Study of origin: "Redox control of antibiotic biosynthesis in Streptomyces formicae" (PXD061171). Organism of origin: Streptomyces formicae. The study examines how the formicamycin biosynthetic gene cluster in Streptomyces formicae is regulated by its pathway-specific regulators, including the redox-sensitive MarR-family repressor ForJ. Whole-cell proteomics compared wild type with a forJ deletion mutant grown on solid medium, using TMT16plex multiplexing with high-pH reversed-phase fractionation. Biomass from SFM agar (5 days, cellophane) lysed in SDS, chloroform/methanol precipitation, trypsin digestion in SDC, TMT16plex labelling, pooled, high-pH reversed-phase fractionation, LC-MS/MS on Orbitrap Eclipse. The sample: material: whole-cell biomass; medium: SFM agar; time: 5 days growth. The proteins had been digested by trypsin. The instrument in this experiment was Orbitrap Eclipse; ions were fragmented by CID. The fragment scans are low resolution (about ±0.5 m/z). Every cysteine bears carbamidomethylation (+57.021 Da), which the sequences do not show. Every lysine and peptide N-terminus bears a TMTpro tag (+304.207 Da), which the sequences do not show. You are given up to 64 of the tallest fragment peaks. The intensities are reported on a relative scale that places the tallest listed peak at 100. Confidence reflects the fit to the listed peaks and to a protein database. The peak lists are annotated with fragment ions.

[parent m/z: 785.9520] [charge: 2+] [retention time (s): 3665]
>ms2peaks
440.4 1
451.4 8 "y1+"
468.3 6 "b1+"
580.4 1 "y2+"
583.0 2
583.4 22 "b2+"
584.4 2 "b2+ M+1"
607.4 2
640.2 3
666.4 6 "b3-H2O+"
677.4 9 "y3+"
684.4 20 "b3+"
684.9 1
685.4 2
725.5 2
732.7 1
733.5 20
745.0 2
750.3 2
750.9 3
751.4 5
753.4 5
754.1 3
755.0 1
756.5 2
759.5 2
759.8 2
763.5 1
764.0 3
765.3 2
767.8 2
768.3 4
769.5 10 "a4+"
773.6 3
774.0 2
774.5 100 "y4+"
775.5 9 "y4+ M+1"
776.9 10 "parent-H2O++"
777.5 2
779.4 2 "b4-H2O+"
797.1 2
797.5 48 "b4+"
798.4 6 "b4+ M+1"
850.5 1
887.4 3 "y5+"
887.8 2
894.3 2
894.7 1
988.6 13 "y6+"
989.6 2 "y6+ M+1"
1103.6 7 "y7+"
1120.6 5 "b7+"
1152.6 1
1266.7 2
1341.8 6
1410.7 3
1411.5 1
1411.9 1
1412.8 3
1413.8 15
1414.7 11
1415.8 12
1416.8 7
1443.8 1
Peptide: YDTLPPEK
ID confidence: 0.99
Competing matches: n/a
PTMs: only the fixed ones
Calculated mass: 1569.8900 Da
Error: -0.3 ppm
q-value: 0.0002
Protein: D-alanyl-D-alanine carboxypeptidase (KY5_7901, A0A291QMI9)
Protein's organism: Streptomyces formicae
Precursor neutral mass: 1569.889 Da